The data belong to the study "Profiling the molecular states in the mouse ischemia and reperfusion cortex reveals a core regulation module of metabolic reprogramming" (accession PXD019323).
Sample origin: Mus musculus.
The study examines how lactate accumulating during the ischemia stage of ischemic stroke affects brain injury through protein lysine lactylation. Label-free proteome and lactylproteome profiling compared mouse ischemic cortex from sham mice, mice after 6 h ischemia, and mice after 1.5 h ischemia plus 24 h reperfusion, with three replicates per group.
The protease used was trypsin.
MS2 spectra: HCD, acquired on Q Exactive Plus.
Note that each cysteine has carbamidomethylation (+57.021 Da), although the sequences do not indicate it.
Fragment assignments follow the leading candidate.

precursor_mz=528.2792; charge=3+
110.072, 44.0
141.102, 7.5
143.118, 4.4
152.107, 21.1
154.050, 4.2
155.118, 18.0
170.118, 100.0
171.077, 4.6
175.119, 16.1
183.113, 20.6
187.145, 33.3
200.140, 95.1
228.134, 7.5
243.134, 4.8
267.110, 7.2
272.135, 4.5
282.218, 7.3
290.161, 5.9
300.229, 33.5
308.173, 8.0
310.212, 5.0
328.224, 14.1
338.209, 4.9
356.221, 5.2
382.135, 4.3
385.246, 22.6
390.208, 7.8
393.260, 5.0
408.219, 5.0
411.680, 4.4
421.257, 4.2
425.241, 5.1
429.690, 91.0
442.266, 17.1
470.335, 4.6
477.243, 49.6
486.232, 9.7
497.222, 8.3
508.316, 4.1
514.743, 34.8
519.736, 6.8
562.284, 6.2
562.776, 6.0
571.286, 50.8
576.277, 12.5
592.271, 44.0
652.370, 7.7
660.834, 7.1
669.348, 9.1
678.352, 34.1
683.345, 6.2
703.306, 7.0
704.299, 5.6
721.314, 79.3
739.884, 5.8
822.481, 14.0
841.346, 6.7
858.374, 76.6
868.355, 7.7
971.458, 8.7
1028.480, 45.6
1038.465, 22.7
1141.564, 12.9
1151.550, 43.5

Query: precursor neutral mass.
Take the m/z, subtract 1.00728, multiply what remains by 3, and you get 1581.816 Da.

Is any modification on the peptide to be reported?
Yes, the peptide carries hydroxyisobutyrylation on K3.

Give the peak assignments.
175.119 (y1 +R) | 390.208 (y3 +TN) | 477.243 (y4 +S) | 592.271 (y5 +D) | 721.314 (y6 +E) | 858.374 (y7 +H) | 429.690 (y7²⁺) | 971.458 (y8 +I) | 486.232 (y8²⁺) | 1028.480 (y9 +G) | 514.743 (y9²⁺) | 1141.564 (y10 +L) | 571.286 (y10²⁺) | 678.352 (y11²⁺ +K[hydroxyisobutyryl]) | 228.134 (b2 +NL) | 442.266 (b3 +K[hydroxyisobutyryl]) | 272.135 (y2-NH3) | 703.306 (y6-H2O) | 841.346 (y7-NH3) | 562.284 (y10-H2O²⁺) | 562.776 (y10-NH3²⁺) | 669.348 (y11-H2O²⁺) | 425.241 (b3-NH3) | 200.140 (a2) | 267.110 (int(HE)) | 300.229 (int(LK[hydroxyisobutyryl]-CO)) | 308.173 (int(GIH)) | 328.224 (int(LK[hydroxyisobutyryl])) | 382.135 (int(HED)) | 385.246 (int(K[hydroxyisobutyryl]LG)) | 421.257 (int(LGIH)) | 110.072 (imm. H)

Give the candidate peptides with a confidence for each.
NLK[hydroxyisobutyryl]LGIHEDSTNR (very likely)

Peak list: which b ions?
b2 and b3.

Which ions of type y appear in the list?
y1, y3, y4, y5, y6, y7, y8, y9, y10 and y11.

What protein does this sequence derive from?
Heat shock protein HSP 90-beta (Hsp90ab1, P11499), residues 436 to 448.

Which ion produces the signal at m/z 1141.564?
m/z 1141.564, ion y10, the last 10 residues (LGIHEDSTNR), charge 1+.